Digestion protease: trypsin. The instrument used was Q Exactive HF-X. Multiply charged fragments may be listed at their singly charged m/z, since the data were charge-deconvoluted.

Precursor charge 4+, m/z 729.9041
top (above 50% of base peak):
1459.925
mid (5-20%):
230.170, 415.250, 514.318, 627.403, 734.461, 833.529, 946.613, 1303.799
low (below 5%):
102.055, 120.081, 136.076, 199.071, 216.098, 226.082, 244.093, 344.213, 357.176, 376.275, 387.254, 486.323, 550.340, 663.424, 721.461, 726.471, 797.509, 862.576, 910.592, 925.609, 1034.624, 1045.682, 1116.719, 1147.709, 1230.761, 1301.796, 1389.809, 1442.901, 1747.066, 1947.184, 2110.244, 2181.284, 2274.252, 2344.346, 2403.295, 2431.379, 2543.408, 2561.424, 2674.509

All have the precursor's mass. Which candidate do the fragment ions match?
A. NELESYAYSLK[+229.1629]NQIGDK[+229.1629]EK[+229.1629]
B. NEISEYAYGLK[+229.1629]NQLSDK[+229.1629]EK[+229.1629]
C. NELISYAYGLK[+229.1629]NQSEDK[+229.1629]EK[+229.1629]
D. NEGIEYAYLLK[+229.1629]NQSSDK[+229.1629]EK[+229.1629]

A, NELESYAYSLK[+229.1629]NQIGDK[+229.1629]EK[+229.1629].

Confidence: 0.99
Peak identities: 230.170: tag ion; 244.093: b2; 2431.379: y15; 2181.284: y13; 862.576: y3; 1947.184: y11; 376.275: y1; 216.098: a2; 2110.244: y12; 357.176: b3; 2344.346: y14; 136.076: imm. Y; 1034.624: y5; 2543.408: y16-17; 226.082: b2-18; 1389.809: y8; 1747.066: y9; 102.055: imm. E; 1147.709: y6